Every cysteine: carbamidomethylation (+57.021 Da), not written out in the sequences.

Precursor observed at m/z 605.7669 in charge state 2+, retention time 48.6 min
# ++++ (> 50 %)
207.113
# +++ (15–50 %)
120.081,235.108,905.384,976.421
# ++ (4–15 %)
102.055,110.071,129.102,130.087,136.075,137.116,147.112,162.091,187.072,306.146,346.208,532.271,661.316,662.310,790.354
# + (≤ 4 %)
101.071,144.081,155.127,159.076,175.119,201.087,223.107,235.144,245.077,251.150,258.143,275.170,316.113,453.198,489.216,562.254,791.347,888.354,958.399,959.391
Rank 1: SFAN(deam)EEGEAQK
Confidence in the match: confident, 99%
Also possible: none close
Modifications: deamidation on N4
Elemental formula: C50H75N13O22
Calculated monoisotopic mass: 1209.5150 Da
Precursor mass error: +3.5 ppm
Matched intensity: 88%
Order not shown by the fragments: G7-E8
Peaks accounted for: 147.112: y1, 275.170: y2, 346.208: y3, 532.271: y5, 661.316: y6, 790.354: y7, 905.384: y8, 453.198: y8^2+, 976.421: y9, 562.254: y10^2+, 235.108: b2, 306.146: b3, 129.102: y1-18, 130.087: y1-17, 258.143: y2-17, 888.354: y8-17, 958.399: y9-18, 959.391: y9-17, 207.113: a2, 159.076: AN(deam)-28 internal, 187.072: AN(deam) internal, 201.087: EA internal, 245.077: N(deam)E internal, 316.113: AN(deam)E internal, 101.071: Q immonium, 102.055: E immonium, 120.081: F immonium

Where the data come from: Source organism: Homo sapiens. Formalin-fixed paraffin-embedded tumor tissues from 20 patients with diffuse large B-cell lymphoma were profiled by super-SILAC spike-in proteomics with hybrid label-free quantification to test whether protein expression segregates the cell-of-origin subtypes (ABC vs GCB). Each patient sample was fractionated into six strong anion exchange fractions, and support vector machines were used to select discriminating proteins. Enzyme: trypsin. Fragmented by HCD.